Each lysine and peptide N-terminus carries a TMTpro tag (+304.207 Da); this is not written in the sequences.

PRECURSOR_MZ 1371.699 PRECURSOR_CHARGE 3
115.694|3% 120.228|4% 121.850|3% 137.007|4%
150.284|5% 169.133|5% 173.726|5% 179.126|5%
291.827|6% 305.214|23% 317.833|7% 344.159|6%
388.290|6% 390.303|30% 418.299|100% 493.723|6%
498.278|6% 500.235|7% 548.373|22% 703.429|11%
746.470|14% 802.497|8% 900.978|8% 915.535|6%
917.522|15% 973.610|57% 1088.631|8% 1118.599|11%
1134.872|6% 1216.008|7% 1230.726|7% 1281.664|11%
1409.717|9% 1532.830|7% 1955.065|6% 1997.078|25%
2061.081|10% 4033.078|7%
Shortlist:
1. IPSTVDSNYQQSSVNQPVNAM(+15.99)SSQAAN(+0.98)ARPTPK 70%
2. IPSTVDSNYQQSSVNQP(+15.99)VNAMSSQAAN(+0.98)ARPTPK 20%
The doubt is over which residue is modified.
Fragment ions (best match): intact tag (305.214), a1 (390.303), b1 (418.299), internal PSTVD (500.235), y2 (548.373), b4 (703.429), y4 (746.470), b5 (802.497), b6 (917.522), y6 (973.610), y7 (1088.631), b8 (1118.599), b9 (1281.664), b10 (1409.717), y12 (1532.830), y17-CH4SO (1997.078), y17 (2061.081)

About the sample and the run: The sample was prepared from Mus musculus. Sample details: strain: C57BL/6J; genotype: wild type; mixed in run: ages 6, 15, 24 and 30 months. Protease for the digest: trypsin. Tandem mass spectra were obtained on Orbitrap Fusion Lumos.